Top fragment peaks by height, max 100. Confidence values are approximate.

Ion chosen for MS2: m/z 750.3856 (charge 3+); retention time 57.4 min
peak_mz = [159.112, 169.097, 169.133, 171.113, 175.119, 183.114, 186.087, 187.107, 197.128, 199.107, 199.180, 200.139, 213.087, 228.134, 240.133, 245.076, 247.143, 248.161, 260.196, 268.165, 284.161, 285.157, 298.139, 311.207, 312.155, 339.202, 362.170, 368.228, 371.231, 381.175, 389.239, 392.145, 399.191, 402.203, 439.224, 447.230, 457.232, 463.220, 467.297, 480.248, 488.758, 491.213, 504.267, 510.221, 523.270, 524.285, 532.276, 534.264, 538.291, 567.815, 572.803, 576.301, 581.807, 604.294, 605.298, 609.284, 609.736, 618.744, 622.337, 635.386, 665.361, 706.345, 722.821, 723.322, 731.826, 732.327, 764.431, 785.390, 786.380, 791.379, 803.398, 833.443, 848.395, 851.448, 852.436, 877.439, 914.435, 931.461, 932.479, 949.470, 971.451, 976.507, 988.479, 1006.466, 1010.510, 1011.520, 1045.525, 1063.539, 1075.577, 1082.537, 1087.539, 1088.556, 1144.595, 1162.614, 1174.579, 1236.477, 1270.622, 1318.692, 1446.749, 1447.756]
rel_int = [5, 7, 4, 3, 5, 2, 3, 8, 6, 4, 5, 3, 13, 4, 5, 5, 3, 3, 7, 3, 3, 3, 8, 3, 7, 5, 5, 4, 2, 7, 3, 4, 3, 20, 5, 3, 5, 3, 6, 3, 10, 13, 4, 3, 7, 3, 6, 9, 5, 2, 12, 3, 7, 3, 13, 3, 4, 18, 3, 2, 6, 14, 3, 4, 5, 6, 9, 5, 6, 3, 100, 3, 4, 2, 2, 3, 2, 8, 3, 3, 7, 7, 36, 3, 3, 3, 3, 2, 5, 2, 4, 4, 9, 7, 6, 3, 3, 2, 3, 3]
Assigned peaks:
* 159.11 = internal-VS-CO
* 169.10 = internal-PA
* 169.13 = a2
* 171.11 = internal-PT-CO
* 175.12 = y1
* 186.09 = internal-GQ
* 187.11 = internal-VS
* 197.13 = b2
* 199.11 = internal-PT
* 200.14 = internal-AK
* 213.09 = internal-PD
* 240.13 = internal-PAA
* 268.17 = b3
* 285.16 = internal-VGQ
* 298.14 = internal-PAE
* 311.21 = a4
* 312.16 = internal-PDV
* 339.20 = b4
* 368.23 = internal-PAAK
* 402.20 = y8²⁺
* 447.23 = y4
* 457.23 = y9-H2O²⁺
* 467.30 = b5
* 480.25 = b10-NH3²⁺
* 488.76 = b10²⁺
* 510.22 = internal-PAEPD
* 534.26 = y5
* 538.29 = b11²⁺
* 572.80 = b12-H2O²⁺
* 581.81 = b12²⁺
* 605.30 = y6
* 609.28 = internal-PAEPDV
* 622.34 = b13-H2O²⁺
* 635.39 = b7
* 706.35 = y7
* 764.43 = b8
* 785.39 = y8-H2O
* 786.38 = y8-NH3
* 803.40 = y8
* 914.44 = y9-NH3
* 931.46 = y9
* 971.45 = y10-NH3
* 976.51 = b10
* 988.48 = y10
* 1075.58 = b11
* 1087.54 = y11
* 1144.60 = b12-H2O
* 1162.61 = b12
* 1174.58 = y12
* 1318.69 = b14
* 1446.75 = b15
* 1447.76 = b15 iso1
Putative IDs:
#1 VPAAKPAEPDVSVGQPTASSNAR 0.99
Molecular formula: C95H157N29O34
Monoisotopic mass: 2248.1448 Da
Precursor error: -4.4 ppm
Cleavages seen: 17 of 22
Protein: LysM domain/M23/M37 peptidase (SPO2686, Q5LQ10)
Protein positions: 261-283
Species: Ruegeria pomeroyi
Neutral mass: 2248.135 Da

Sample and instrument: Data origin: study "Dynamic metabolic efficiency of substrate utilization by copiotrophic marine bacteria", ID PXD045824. The study's record names Alteromonas macleodii and Ruegeria pomeroyi DSS-3. Recorded for this sample: strain: DSS-3; material: cells; medium: acetate. Digest: trypsin. Acquired on Orbitrap Fusion.